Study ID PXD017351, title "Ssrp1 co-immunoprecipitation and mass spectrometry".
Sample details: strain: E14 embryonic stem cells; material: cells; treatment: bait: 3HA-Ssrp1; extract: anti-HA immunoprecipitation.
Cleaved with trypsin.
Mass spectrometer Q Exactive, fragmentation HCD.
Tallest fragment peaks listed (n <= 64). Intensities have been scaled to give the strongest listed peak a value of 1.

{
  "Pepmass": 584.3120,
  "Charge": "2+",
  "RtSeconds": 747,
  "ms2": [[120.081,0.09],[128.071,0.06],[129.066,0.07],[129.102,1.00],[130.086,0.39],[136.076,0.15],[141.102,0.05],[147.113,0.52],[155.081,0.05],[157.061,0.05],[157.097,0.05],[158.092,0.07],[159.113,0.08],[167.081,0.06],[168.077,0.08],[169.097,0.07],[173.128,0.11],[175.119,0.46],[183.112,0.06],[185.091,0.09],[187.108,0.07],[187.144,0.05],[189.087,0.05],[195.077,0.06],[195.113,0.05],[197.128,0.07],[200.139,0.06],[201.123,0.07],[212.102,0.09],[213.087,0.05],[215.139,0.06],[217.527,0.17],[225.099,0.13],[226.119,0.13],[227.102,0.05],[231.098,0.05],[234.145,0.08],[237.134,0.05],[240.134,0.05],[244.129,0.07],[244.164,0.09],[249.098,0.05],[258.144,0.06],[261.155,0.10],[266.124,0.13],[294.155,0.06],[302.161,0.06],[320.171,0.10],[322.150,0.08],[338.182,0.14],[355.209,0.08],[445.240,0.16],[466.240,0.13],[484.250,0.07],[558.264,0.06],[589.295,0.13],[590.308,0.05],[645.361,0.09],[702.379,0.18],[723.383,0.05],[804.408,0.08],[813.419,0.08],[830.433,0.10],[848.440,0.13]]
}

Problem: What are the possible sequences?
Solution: LSHQLGSPSNK
Certainty: 99%

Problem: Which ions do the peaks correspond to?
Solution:
129.102: y1-H2O
130.086: y1-NH3
147.113: y1
173.128: a2
183.112: b2-H2O
201.123: b2
240.134: internal-LGS-H2O
244.129: y2-NH3
258.144: internal-LGS
261.155: y2
320.171: b3-H2O
338.182: b3
445.240: y4
466.240: b4
484.250: y9++
589.295: y6
702.379: y7
723.383: b7
813.419: y8-NH3
830.433: y8

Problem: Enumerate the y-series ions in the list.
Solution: y1, y2, y4, y6, y7, y8 and y9.

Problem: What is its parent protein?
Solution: Sal-like protein 4 (Sall4, Q8BX22), residues 116 to 126.

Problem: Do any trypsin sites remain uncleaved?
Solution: None present.

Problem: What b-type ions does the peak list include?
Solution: b2, b3, b4 and b7.